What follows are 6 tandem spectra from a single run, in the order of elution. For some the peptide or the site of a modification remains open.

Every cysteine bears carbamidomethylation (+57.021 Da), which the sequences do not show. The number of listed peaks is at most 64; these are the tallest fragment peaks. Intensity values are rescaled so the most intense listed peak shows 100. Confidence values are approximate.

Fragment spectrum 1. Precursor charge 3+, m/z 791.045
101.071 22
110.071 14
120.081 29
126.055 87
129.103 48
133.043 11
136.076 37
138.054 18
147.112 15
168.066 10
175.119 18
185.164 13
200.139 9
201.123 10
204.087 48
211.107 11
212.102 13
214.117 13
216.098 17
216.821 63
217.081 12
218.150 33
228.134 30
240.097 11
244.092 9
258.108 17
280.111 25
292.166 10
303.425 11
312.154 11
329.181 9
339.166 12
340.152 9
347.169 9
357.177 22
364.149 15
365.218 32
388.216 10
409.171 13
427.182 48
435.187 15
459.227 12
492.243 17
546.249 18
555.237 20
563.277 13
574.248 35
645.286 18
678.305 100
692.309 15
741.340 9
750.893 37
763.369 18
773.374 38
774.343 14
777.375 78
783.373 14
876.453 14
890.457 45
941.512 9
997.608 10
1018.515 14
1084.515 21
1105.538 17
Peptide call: YKGTAGNALM[+15.9949]DGASQLVGEN[+203.0794]R - 0.90
Molecular formula: C97H159N29O38S | Taxon: Mus musculus
Assigned peaks:
101.071 22 Imm-Q
110.071 14 n/a
120.081 29 n/a
126.055 87 n/a
129.103 48 n/a
133.043 11 n/a
136.076 37 Imm-Y
138.054 18 n/a
147.112 15 n/a
168.066 10 n/a
175.119 18 y1
185.164 13 n/a
200.139 9 n/a
201.123 10 n/a
204.087 48 n/a
211.107 11 n/a
212.102 13 n/a
214.117 13 n/a
216.098 17 internal GAS
216.821 63 n/a
217.081 12 n/a
218.150 33 n/a
228.134 30 n/a
240.097 11 n/a
244.092 9 internal DGA
258.108 17 n/a
280.111 25 n/a
292.166 10 b2
303.425 11 n/a
312.154 11 n/a
329.181 9 internal SQL
339.166 12 n/a
340.152 9 n/a
347.169 9 n/a
357.177 22 n/a
364.149 15 n/a
365.218 32 n/a
388.216 10 n/a
409.171 13 n/a
427.182 48 n/a
435.187 15 n/a
459.227 12 n/a
492.243 17 y2
546.249 18 n/a
555.237 20 n/a
563.277 13 n/a
574.248 35 n/a
645.286 18 n/a
678.305 100 y4
692.309 15 n/a
741.340 9 b15++
750.893 37 n/a
763.369 18 b8
773.374 38 n/a
774.343 14 n/a
777.375 78 y5
783.373 14 n/a
876.453 14 b9
890.457 45 y6
941.512 9 n/a
997.608 10 n/a
1018.515 14 y7
1084.515 21 n/a
1105.538 17 y8

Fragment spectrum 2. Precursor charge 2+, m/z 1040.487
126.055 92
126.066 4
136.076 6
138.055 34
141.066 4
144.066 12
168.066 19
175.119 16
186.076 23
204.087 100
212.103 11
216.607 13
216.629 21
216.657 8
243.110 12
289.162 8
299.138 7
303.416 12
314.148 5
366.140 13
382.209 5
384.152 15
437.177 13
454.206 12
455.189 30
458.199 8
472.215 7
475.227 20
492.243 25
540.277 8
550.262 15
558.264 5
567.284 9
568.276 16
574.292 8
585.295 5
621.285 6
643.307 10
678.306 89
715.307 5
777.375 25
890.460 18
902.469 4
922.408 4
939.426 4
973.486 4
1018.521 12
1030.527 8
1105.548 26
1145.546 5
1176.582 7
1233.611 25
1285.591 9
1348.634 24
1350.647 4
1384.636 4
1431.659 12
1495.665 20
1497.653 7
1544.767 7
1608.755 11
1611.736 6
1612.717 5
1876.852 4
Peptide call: GTAGNALM[+15.9949]DGASQLVGEN[+203.0794]R - 0.85; alternatively something else - 0.15
Molecular formula: C82H138N26O35S | Taxon: Mus musculus
Assigned peaks:
126.055 92 n/a
126.066 4 n/a
136.076 6 n/a
138.055 34 n/a
141.066 4 b2-H2O
144.066 12 n/a
168.066 19 n/a
175.119 16 y1
186.076 23 n/a
204.087 100 n/a
212.103 11 b3-H2O
216.607 13 n/a
216.629 21 n/a
216.657 8 n/a
243.110 12 internal AGN
289.162 8 n/a
299.138 7 n/a
303.416 12 n/a
314.148 5 internal AGNA
366.140 13 n/a
382.209 5 n/a
384.152 15 b5-NH3
437.177 13 n/a
454.206 12 b6-H2O
455.189 30 b6-NH3
458.199 8 n/a
472.215 7 b6
475.227 20 n/a
492.243 25 y2
540.277 8 n/a
550.262 15 n/a
558.264 5 n/a
567.284 9 b7-H2O
568.276 16 b7-NH3
574.292 8 n/a
585.295 5 b7
621.285 6 y3
643.307 10 n/a
678.306 89 y4
715.307 5 b8-NH3
777.375 25 y5
890.460 18 y6
902.469 4 n/a
922.408 4 n/a
939.426 4 n/a
973.486 4 n/a
1018.521 12 y7
1030.527 8 n/a
1105.548 26 y8
1145.546 5 n/a
1176.582 7 y9
1233.611 25 y10
1285.591 9 b14-H2O
1348.634 24 y11
1350.647 4 n/a
1384.636 4 n/a
1431.659 12 n/a
1495.665 20 y12
1497.653 7 n/a
1544.767 7 y13-CH4SO
1608.755 11 y13
1611.736 6 n/a
1612.717 5 n/a
1876.852 4 n/a

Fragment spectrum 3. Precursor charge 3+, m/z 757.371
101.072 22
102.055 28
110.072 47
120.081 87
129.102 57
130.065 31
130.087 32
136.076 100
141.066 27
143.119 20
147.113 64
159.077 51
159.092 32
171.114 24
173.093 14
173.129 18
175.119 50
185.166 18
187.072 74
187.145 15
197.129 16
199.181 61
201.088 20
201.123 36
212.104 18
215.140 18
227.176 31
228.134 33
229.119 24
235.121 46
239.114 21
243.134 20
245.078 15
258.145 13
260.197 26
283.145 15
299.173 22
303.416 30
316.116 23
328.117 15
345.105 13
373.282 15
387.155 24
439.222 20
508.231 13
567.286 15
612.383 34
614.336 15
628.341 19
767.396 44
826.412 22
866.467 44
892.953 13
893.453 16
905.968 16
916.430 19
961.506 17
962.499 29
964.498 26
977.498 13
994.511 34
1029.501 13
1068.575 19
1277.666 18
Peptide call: GEEAVPHSWPWQVSLQYEK - 0.99
Molecular formula: C105H148N26O31 | Taxon: Mus musculus | Specificity: one end was not made by the enzyme
Assigned peaks:
101.072 22 Imm-Q
102.055 28 Imm-E
110.072 47 Imm-H
120.081 87 n/a
129.102 57 y1-H2O
130.065 31 n/a
130.087 32 y1-NH3
136.076 100 Imm-Y
141.066 27 n/a
143.119 20 n/a
147.113 64 y1
159.077 51 a2
159.092 32 Imm-W
171.114 24 n/a
173.093 14 n/a
173.129 18 n/a
175.119 50 n/a
185.166 18 n/a
187.072 74 b2
187.145 15 n/a
197.129 16 n/a
199.181 61 n/a
201.088 20 n/a
201.123 36 n/a
212.104 18 n/a
215.140 18 n/a
227.176 31 n/a
228.134 33 n/a
229.119 24 n/a
235.121 46 n/a
239.114 21 n/a
243.134 20 n/a
245.078 15 n/a
258.145 13 y2-H2O
260.197 26 n/a
283.145 15 n/a
299.173 22 n/a
303.416 30 n/a
316.116 23 b3
328.117 15 n/a
345.105 13 n/a
373.282 15 n/a
387.155 24 b4
439.222 20 y3
508.231 13 internal PHSW
567.286 15 y4
612.383 34 n/a
614.336 15 n/a
628.341 19 n/a
767.396 44 y6
826.412 22 n/a
866.467 44 y7
892.953 13 y14++
893.453 16 y14++ isotope
905.968 16 n/a
916.430 19 b16++
961.506 17 n/a
962.499 29 n/a
964.498 26 n/a
977.498 13 y8-NH3
994.511 34 y8
1029.501 13 n/a
1068.575 19 n/a
1277.666 18 y10

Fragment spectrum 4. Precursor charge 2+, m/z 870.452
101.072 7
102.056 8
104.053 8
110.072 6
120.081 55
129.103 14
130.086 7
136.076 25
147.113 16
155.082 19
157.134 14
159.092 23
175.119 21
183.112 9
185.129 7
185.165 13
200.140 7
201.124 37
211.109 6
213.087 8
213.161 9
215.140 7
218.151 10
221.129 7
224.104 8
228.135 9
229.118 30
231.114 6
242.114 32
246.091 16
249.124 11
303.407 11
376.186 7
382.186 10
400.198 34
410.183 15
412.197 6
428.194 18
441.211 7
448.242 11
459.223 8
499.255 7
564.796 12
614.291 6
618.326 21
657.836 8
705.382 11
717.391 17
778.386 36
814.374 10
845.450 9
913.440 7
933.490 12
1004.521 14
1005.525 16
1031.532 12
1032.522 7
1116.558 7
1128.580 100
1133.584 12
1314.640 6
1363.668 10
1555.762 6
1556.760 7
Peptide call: AIPGSWPWQVSLQDR - 0.99
Molecular formula: C80H118N22O22 | Taxon: Mus musculus | Specificity: one end was not made by the enzyme
Assigned peaks:
101.072 7 Imm-Q
102.056 8 n/a
104.053 8 n/a
110.072 6 n/a
120.081 55 n/a
129.103 14 n/a
130.086 7 n/a
136.076 25 n/a
147.113 16 n/a
155.082 19 n/a
157.134 14 a2
159.092 23 Imm-W
175.119 21 y1
183.112 9 n/a
185.129 7 b2
185.165 13 n/a
200.140 7 n/a
201.124 37 n/a
211.109 6 n/a
213.087 8 n/a
213.161 9 n/a
215.140 7 n/a
218.151 10 n/a
221.129 7 n/a
224.104 8 internal PGS-H2O
228.135 9 n/a
229.118 30 n/a
231.114 6 n/a
242.114 32 internal PGS
246.091 16 n/a
249.124 11 n/a
303.407 11 n/a
376.186 7 n/a
382.186 10 n/a
400.198 34 y3-H2O
410.183 15 n/a
412.197 6 internal PWQ
428.194 18 internal PGSW
441.211 7 n/a
448.242 11 n/a
459.223 8 n/a
499.255 7 n/a
564.796 12 y9++
614.291 6 n/a
618.326 21 y5
657.836 8 y10++
705.382 11 n/a
717.391 17 y6
778.386 36 y13++
814.374 10 n/a
845.450 9 y7
913.440 7 n/a
933.490 12 n/a
1004.521 14 n/a
1005.525 16 n/a
1031.532 12 y8
1032.522 7 n/a
1116.558 7 n/a
1128.580 100 y9
1133.584 12 n/a
1314.640 6 n/a
1363.668 10 n/a
1555.762 6 y13
1556.760 7 y13 isotope

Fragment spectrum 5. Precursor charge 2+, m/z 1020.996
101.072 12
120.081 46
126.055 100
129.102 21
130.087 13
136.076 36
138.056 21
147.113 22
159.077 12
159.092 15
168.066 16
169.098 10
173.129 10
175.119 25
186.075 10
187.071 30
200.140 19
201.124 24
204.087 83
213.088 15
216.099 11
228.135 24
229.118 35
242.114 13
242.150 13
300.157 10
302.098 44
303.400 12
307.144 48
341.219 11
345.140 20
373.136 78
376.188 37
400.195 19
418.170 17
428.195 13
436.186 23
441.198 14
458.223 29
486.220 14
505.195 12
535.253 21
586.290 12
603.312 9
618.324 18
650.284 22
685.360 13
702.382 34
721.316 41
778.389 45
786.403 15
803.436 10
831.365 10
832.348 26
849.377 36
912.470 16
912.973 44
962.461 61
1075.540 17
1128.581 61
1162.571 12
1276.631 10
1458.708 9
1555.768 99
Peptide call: GEDAIPGSWPWQVSLQDR - 0.90
Molecular formula: C91H133N25O29 | Taxon: Mus musculus | Specificity: one end was not made by the enzyme
Assigned peaks:
101.072 12 Imm-Q
120.081 46 n/a
126.055 100 n/a
129.102 21 n/a
130.087 13 n/a
136.076 36 n/a
138.056 21 n/a
147.113 22 n/a
159.077 12 a2
159.092 15 Imm-W
168.066 16 n/a
169.098 10 n/a
173.129 10 n/a
175.119 25 y1
186.075 10 n/a
187.071 30 b2
200.140 19 n/a
201.124 24 n/a
204.087 83 n/a
213.088 15 n/a
216.099 11 n/a
228.135 24 n/a
229.118 35 n/a
242.114 13 internal PGS
242.150 13 n/a
300.157 10 internal DAI
302.098 44 b3
303.400 12 n/a
307.144 48 n/a
341.219 11 n/a
345.140 20 a4
373.136 78 b4
376.188 37 n/a
400.195 19 y3-H2O
418.170 17 n/a
428.195 13 internal PGSW
436.186 23 n/a
441.198 14 n/a
458.223 29 a5
486.220 14 b5
505.195 12 n/a
535.253 21 n/a
586.290 12 n/a
603.312 9 n/a
618.324 18 y5
650.284 22 n/a
685.360 13 n/a
702.382 34 n/a
721.316 41 n/a
778.389 45 y13++
786.403 15 n/a
803.436 10 n/a
831.365 10 n/a
832.348 26 n/a
849.377 36 n/a
912.470 16 n/a
912.973 44 n/a
962.461 61 n/a
1075.540 17 n/a
1128.581 61 y9
1162.571 12 n/a
1276.631 10 n/a
1458.708 9 y12
1555.768 99 y13

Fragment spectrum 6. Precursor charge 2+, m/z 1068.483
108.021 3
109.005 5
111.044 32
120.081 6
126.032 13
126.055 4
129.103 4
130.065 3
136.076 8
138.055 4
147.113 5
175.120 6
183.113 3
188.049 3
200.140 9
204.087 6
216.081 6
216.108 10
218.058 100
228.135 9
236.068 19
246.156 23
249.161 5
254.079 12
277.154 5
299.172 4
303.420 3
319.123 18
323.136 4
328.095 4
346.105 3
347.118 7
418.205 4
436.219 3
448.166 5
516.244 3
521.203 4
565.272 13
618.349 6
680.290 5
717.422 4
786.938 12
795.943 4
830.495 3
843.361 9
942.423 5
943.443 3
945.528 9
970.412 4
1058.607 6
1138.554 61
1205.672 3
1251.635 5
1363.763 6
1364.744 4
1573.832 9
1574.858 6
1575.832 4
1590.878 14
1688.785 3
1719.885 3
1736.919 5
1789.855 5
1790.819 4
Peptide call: CWTDN[-17.0265]GPALPVVYDFGDAR - 0.70; alternatively something else - 0.30
Assigned peaks:
108.021 3 n/a
109.005 5 n/a
111.044 32 n/a
120.081 6 Imm-F
126.032 13 n/a
126.055 4 n/a
129.103 4 n/a
130.065 3 n/a
136.076 8 Imm-Y
138.055 4 n/a
147.113 5 n/a
175.120 6 y1
183.113 3 n/a
188.049 3 n/a
200.140 9 n/a
204.087 6 n/a
216.081 6 n/a
216.108 10 n/a
218.058 100 n/a
228.135 9 n/a
236.068 19 n/a
246.156 23 y2
249.161 5 n/a
254.079 12 n/a
277.154 5 n/a
299.172 4 n/a
303.420 3 n/a
319.123 18 a2
323.136 4 internal N[-17.0265]GPA
328.095 4 n/a
346.105 3 n/a
347.118 7 b2
418.205 4 y4
436.219 3 n/a
448.166 5 b3
516.244 3 n/a
521.203 4 n/a
565.272 13 y5
618.349 6 n/a
680.290 5 y6
717.422 4 n/a
786.938 12 n/a
795.943 4 n/a
830.495 3 n/a
843.361 9 y7
942.423 5 y8
943.443 3 n/a
945.528 9 n/a
970.412 4 n/a
1058.607 6 n/a
1138.554 61 y10
1205.672 3 n/a
1251.635 5 y11
1363.763 6 n/a
1364.744 4 n/a
1573.832 9 n/a
1574.858 6 n/a
1575.832 4 n/a
1590.878 14 n/a
1688.785 3 y16
1719.885 3 n/a
1736.919 5 n/a
1789.855 5 y17
1790.819 4 n/a

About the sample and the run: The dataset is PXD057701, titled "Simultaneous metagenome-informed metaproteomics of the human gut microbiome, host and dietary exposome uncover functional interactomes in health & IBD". Organisms in this study: Homo sapiens and Mus musculus. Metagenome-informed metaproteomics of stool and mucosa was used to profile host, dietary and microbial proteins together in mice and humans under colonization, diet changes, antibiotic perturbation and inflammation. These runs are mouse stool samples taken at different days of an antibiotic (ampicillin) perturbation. The protease here was trypsin. Fragmented using HCD.